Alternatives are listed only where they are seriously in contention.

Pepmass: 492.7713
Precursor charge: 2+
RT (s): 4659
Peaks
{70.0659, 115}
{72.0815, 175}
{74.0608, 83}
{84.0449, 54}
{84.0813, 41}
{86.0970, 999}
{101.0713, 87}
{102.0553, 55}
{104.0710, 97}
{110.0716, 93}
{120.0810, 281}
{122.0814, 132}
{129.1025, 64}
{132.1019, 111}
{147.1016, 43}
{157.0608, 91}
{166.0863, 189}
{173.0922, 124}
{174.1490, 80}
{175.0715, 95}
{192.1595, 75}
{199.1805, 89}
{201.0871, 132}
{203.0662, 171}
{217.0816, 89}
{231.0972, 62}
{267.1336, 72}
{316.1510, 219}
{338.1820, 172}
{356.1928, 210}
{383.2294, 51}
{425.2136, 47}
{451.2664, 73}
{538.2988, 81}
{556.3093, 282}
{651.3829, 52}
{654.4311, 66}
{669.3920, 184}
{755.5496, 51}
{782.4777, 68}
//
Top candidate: SDLISIHSL
Assignment confidence: 0.99
PTMs: none
Elemental formula: C43H73N11O15
Calculated mass: 983.5288 Da
Share of listed intensity explained: 54%
Cleavages seen: 5 of 8
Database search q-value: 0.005
Source protein: Lymphocyte antigen 75 (LY75, O60449)
Residues: 394-402
Taxon: Homo sapiens
Measured neutral mass: 983.528 Da
Residues the ladder does not order: S1-D2, S5-I6, H7-S8
Peak annotations:
132.1019  y1
356.1928  y3
556.3093  y5
669.3920  y6
782.4777  y7
203.0662  b2
316.1510  b3
338.1820  y3-H2O
451.2664  y4-H2O
538.2988  y5-H2O
651.3829  y6-H2O
175.0715  a2
425.2136  internal SIHS
86.0970  immonium L/I
110.0716  immonium H

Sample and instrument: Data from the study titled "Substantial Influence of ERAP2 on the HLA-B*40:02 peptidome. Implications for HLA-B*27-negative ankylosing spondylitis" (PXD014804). Origin (species): Homo sapiens. Experimental condition: strain: HMy2.C1R transfected with HLA-B*40:02; material: B lymphoblastoid cells; extract: HLA class I-bound peptides (W6/32 immunoaffinity, acid elution). The workflow contained no protease digestion step. Fragmentation: HCD; instrument: Q Exactive.